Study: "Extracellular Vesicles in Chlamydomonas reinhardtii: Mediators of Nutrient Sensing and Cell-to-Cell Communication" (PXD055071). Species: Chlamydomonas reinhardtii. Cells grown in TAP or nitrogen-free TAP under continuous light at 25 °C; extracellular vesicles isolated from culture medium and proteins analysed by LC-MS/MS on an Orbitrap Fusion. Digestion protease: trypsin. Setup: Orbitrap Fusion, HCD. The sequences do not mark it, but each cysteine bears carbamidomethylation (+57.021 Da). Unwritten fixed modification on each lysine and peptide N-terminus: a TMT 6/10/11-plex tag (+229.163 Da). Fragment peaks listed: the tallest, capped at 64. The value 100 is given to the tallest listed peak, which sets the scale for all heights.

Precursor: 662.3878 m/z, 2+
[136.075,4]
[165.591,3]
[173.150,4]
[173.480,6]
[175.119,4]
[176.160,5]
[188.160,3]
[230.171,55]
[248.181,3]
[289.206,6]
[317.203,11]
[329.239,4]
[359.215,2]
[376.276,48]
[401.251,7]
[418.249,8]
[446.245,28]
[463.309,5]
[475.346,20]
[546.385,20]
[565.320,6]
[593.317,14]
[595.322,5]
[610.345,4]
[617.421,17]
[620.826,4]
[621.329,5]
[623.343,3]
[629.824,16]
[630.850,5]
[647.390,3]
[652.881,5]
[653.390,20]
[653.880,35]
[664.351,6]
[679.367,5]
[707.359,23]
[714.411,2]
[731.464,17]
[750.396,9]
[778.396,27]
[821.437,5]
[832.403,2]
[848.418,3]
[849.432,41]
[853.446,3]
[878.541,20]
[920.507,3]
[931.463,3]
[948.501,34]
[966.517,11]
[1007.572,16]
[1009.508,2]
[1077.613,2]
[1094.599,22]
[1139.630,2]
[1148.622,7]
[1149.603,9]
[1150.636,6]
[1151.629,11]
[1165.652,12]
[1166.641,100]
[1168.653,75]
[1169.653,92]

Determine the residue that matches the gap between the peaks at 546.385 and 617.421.
Between the peaks lies a gap of 71.036, matching alanine (A), for which the residue mass is 71.037.

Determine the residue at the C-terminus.
Lysine (K)

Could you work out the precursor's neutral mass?
In daltons, 1322.761, from (m/z − 1.00728) × 2.

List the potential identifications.
1) SEFNAAVK - 99%

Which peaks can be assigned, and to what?
376.276,y1
475.346,y2
546.385,y3
617.421,y4
731.464,y5
1007.572,y7
317.203,b1
446.245,b2
593.317,b3
707.359,b4
778.396,b5
849.432,b6
948.501,b7
832.403,b6-NH3
289.206,a1
418.249,a2
565.320,a3
679.367,a4
750.396,a5
821.437,a6
920.507,a7
653.390,parent-H2O++
653.880,parent-NH3++
230.171,intact tag

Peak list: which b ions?
b1, b2, b3, b4, b5, b6 and b7.

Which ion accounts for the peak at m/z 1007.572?
Peak at m/z 1007.572, assigned y7: the last 7 residues (EFNAAVK), charge 1+.

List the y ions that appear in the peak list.
y1, y2, y3, y4, y5 and y7.

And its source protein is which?
methylmalonate-semialdehyde dehydrogenase (CoA acylating) (CHLRE_16g675650v5, A8J3L9), residues 73 to 80.